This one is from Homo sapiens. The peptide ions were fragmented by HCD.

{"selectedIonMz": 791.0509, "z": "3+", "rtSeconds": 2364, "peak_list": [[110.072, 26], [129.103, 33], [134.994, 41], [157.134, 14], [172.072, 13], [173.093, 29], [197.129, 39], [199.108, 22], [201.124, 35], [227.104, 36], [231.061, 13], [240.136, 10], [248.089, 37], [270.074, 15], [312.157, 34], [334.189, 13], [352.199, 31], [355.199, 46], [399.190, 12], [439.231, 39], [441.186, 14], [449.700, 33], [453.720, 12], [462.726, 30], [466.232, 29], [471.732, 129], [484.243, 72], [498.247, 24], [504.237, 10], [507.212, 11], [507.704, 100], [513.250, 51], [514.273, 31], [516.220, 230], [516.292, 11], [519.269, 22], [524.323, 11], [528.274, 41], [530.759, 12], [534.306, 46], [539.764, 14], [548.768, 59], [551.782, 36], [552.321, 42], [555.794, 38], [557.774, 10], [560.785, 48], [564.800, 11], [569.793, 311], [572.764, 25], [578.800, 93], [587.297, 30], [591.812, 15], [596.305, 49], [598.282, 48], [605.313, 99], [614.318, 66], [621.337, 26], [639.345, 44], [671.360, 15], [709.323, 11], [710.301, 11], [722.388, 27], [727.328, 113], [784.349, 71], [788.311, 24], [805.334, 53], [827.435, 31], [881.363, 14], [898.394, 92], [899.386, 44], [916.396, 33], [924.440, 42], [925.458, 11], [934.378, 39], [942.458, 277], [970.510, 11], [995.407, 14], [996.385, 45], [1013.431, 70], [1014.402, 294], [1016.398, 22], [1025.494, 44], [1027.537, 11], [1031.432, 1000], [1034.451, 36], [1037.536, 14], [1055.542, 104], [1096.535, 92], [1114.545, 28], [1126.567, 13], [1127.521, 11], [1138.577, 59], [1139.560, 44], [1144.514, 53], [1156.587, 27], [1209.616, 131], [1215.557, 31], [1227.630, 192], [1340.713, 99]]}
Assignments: 110.072 is Imm-H, 172.072 is internal GN, 173.093 is internal TA, 197.129 is b2-H2O, 199.108 is internal PE-CO, 201.124 is internal SL, 227.104 is internal PE, 231.061 is y2-NH3, 248.089 is y2, 334.189 is b3-H2O, 352.199 is b3, 355.199 is internal PEK, 439.231 is b4, 462.726 is b9-H2O++, 471.732 is b9++, 484.243 is internal PEKE, 507.212 is y9-H2O++, 507.704 is y9-NH3++, 516.220 is y9++, 519.269 is b10-H2O++, 524.323 is a5, 528.274 is b10++, 534.306 is b5-H2O, 552.321 is b5, 569.793 is b11-H2O++, 572.764 is y10++, 578.800 is b11++, 598.282 is internal PEKEN, 605.313 is b12-H2O++, 614.318 is b12++, 621.337 is b6-H2O, 639.345 is b6, 722.388 is b7-H2O, 727.328 is internal PEKENE, 788.311 is y7-NH3, 805.334 is y7, 827.435 is b8, 924.440 is b9-H2O, 934.378 is y8, 942.458 is b9, 1013.431 is y9-H2O, 1014.402 is y9-NH3, 1031.432 is y9, 1037.536 is b10-H2O, 1055.542 is b10, 1138.577 is b11-H2O, 1144.514 is y10, 1156.587 is b11, 1209.616 is b12-H2O, 1215.557 is y11, 1227.630 is b12, 1340.713 is b13
Proposed peptide: LTHSLSTSDITAIPEKENEGND
Estimated confidence: 99%
Other contenders: none
Error: +5.1 ppm
Bond coverage: 13 of 21
From protein: Protein Mdm4 (MDM4, O15151)